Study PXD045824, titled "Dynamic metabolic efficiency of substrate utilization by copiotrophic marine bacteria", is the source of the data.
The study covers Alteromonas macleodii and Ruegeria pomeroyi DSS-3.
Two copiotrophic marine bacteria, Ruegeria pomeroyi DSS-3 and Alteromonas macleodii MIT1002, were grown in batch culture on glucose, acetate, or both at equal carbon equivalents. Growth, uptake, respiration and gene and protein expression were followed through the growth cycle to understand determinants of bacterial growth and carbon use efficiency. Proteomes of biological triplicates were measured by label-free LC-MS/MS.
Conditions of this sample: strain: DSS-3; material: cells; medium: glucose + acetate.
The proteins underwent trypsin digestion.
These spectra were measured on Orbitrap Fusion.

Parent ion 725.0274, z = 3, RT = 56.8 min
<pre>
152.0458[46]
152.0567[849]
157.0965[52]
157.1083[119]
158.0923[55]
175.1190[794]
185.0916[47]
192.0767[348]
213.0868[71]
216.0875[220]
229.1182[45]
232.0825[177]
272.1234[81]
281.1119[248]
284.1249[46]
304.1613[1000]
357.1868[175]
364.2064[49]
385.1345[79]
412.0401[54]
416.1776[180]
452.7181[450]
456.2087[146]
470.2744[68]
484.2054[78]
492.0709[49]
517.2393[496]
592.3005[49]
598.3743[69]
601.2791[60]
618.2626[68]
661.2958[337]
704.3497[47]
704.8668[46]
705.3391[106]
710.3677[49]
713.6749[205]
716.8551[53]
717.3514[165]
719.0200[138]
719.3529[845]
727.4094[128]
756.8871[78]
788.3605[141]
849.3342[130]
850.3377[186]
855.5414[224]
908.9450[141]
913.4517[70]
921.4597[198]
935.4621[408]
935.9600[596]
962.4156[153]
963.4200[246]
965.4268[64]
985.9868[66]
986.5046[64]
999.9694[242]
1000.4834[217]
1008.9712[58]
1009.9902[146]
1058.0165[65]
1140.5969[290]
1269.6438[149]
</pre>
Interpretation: RAELKEIANDESRPMEER
Match confidence: 0.99
Precursor error: +0.5 ppm
Source protein: Small ribosomal subunit protein uS14 (rpsN, Q5LW45)
Organism: Ruegeria pomeroyi
Observed mass: 2172.060 Da
Ions assigned: y1-H2O (157.1083); y1-NH3 (158.0923); y1 (175.1190); y2 (304.1613); b3 (357.1868); b6++ (364.2064); y3-NH3 (416.1776); y7++ (452.7181); b4 (470.2744); y8++ (517.2393); b5 (598.3743); y5 (661.2958); prec-H2O+++ (719.0200); prec-NH3+++ (719.3529); b6 (727.4094); b13++ (756.8871); y13++ (788.3605); y15++ (908.9450); b16++ (935.4621); b16++ iso1 (935.9600); b17++ (999.9694); y17-NH3++ (1000.4834); y17++ (1008.9712); b10 (1140.5969); b11 (1269.6438)